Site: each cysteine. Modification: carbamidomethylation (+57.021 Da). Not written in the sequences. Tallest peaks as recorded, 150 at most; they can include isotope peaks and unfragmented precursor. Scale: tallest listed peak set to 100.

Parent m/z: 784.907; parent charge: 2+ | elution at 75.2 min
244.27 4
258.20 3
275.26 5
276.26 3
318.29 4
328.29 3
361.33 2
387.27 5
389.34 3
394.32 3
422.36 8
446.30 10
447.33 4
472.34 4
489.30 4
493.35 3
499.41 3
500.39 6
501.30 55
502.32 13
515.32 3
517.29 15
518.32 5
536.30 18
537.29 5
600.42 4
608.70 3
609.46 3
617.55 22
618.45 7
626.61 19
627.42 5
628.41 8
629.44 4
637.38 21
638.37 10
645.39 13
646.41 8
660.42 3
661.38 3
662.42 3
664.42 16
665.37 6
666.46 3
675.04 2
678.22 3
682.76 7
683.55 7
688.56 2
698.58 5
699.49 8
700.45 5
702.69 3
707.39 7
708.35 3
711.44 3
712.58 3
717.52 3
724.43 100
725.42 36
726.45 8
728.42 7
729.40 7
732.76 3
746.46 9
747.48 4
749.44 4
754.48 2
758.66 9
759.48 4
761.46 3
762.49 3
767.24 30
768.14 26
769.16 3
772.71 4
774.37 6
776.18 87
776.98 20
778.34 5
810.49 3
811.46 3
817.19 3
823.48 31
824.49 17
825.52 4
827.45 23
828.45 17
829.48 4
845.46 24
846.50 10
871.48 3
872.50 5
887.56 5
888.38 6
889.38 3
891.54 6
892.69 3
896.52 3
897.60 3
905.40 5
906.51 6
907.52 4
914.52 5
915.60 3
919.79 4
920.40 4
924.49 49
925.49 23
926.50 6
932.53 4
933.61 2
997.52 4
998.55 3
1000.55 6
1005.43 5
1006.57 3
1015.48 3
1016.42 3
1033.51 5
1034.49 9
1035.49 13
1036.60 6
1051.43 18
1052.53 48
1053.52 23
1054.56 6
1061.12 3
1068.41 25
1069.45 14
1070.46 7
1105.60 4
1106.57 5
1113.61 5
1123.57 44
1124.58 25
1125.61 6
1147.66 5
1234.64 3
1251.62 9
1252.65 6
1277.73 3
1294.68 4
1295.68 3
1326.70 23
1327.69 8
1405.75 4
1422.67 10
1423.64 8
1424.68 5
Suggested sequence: FGIQAQTVSTNFQK, probability 99%
Modifications: none | Monoisotopic mass: 1567.7995 Da | Share of listed intensity explained: 58% | Bonds covered: 11 of 13 | Neutral mass: 1567.799 Da | Stretches of unproven order: F1-I3
Peak identities:
m/z 724.43: y6
m/z 776.18: parent-H2O^2
m/z 924.49: y8
m/z 1052.53: y9
m/z 1123.57: y10
m/z 725.42: y6 isotope
m/z 823.48: y7
m/z 1124.58: y10 isotope
m/z 845.46: b8
m/z 1053.52: y9 isotope
m/z 827.45: b8-H2O
m/z 925.49: y8 isotope
m/z 637.38: y5
m/z 626.61: y11^2
m/z 536.30: y4
m/z 824.49: y7 isotope
m/z 517.29: b5
m/z 645.39: b6
m/z 1035.49: y9-NH3
m/z 846.50: b8 isotope
m/z 1422.67: b13
m/z 638.37: y5 isotope
m/z 446.30: b4
m/z 746.46: b7
m/z 1034.49: y9-H2O
m/z 1251.62: y11
m/z 628.41: b6-NH3
m/z 422.36: y3
m/z 1423.64: b13 isotope
m/z 707.39: y6-NH3
m/z 729.40: b7-NH3
m/z 728.42: b7-H2O
m/z 1252.65: y11 isotope
m/z 906.51: y8-H2O
m/z 1036.60: y9-NH3 isotope
m/z 537.29: y4 isotope
m/z 1033.51: b10
m/z 1147.66: b11
m/z 914.52: b9-H2O
m/z 1106.57: y10-NH3
m/z 275.26: y2
m/z 1294.68: b12
m/z 1405.75: b13-NH3
m/z 747.48: b7 isotope
m/z 932.53: b9
m/z 489.30: a5
m/z 629.44: b6-NH3 isotope
m/z 318.29: b3
m/z 1105.60: y10-H2O
m/z 447.33: b4 isotope
m/z 1234.64: y11-NH3
m/z 708.35: y6-NH3 isotope
m/z 1295.68: b12 isotope
m/z 915.60: b9-H2O isotope
m/z 258.20: y2-NH3
m/z 1277.73: b12-NH3
m/z 933.61: b9 isotope

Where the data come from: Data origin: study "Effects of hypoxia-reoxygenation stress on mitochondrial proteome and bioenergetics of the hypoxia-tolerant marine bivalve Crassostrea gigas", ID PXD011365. The sample was taken from Magallana gigas. The sample: material: gill mitochondria; extract: phosphoprotein-enriched mitochondrial proteins. Enzymatic digestion was performed using trypsin. Spectra were acquired by CID fragmentation. Fragments were measured at unit resolution, so match them within 0.5 m/z.